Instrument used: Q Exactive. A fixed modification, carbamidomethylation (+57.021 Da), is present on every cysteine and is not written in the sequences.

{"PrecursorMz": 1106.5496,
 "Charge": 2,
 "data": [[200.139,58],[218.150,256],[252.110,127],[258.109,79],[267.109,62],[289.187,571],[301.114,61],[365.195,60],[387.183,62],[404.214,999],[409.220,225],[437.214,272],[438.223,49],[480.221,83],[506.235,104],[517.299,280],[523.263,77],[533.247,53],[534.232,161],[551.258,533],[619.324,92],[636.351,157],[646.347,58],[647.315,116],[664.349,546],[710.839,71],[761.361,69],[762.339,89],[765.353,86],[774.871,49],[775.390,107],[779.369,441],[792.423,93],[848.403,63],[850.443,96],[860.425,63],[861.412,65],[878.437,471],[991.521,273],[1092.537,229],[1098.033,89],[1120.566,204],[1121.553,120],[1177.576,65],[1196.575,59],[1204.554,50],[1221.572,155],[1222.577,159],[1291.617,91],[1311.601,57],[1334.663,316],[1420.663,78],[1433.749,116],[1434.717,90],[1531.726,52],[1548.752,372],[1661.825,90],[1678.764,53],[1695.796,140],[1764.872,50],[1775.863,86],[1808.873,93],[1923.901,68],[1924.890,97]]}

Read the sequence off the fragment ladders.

A neutral mass of 2211.085 Da follows from the precursor at m/z 1106.5496 with charge 2+.

y ions, from the C-terminus, starting at water plus a proton (19.018):
y2 218.150: +199.132 = a mass that would fit A + K
y3 289.187: +71.037 = A
y4 404.214: +115.027 = D
y5 517.299: +113.085 = L/I
y7 792.423: +275.124 = a mass that would fit F + Q, or K + M(+15.99)
y 1092.537: +300.114 = a mass that would fit H + Y, or N + W
y 1221.572: +129.035 = E
y 1334.663: +113.091 = L/I
y 1433.749: +99.086 = V
Delta (MH+ - last y): 778.34 = residues left unassigned

Take a proton (1.007) as the start and read the b series from the N-terminus:
b 437.214: +436.207 = residues left unassigned
b 551.258: +114.044 = N
b 664.349: +113.091 = L/I
b 779.369: +115.020 = a mass that would fit D
b 878.437: +99.068 = V
b 991.521: +113.084 = L/I
b 1120.566: +129.045 = E
b 1177.576: +57.010 = G
b 1291.617: +114.041 = N
b 1420.663: +129.046 = E
b 1695.796: +275.133 = a mass that would fit F + Q, or K + M(+15.99)
b 1808.873: +113.077 = L/I
b 1923.901: +115.028 = D
Subtracting water and the last b ion from MH+: 270.18 = residues left unassigned

Partial sequence: [gap 436.207]NL[gap 115.020]VLEGNE[gap 275.133]LDA[gap 199.132]. L = Leu or Ile.

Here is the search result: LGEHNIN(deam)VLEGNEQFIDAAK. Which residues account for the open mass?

The gap of 436.207 is LGEH, calculated 436.207.
The gap of 115.020 is N(deam), calculated 115.027.
The gap of 275.133 is QF, calculated 275.127.
The gap of 199.132 is AK, calculated 199.132.
The whole peptide comes to 2211.081 Da, against 2211.085 measured.

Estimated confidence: firm
Ion assignments: {"y4": 404.21, "y3": 289.19, "b6": 664.35, "b5": 551.26, "b8": 878.44, "b7": 779.37, "b14": 1548.75, "y12": 1334.66, "y5": 517.30, "b9": 991.52, "b4": 437.21, "y2": 218.15, "y10": 1092.54, "a4": 409.22, "b10": 1120.57, "b5-NH3": 534.23, "y11 iso1": 1222.58, "a6": 636.35, "y11": 1221.57, "b15": 1695.80, "int. HN": 252.11, "b10 iso1": 1121.55, "b6-NH3": 647.32, "y13": 1433.75, "y7-NH3": 775.39, "b17 iso1": 1924.89, "a8": 850.44, "b16": 1808.87, "y7": 792.42, "b12": 1291.62, "y15": 1661.83, "parent-NH3(2+)": 1098.03, "b7-NH3": 762.34, "y16": 1775.86, "int. HNIN(deam)": 480.22, "int. EQ": 258.11, "b13": 1420.66, "a5": 523.26, "b13(2+)": 710.84, "b7-H2O": 761.36, "b17": 1923.90, "b8-NH3": 861.41, "b11": 1177.58, "b8-H2O": 860.43, "b15(2+)": 848.40, "y4-NH3": 387.18, "int. EH": 267.11, "int. EGN": 301.11, "int. HNI": 365.20, "y2-H2O": 200.14, "b5-H2O": 533.25, "b15-NH3": 1678.76, "b14-NH3": 1531.73, "y11-NH3": 1204.55, "b14(2+)": 774.87, "b4 iso1": 438.22}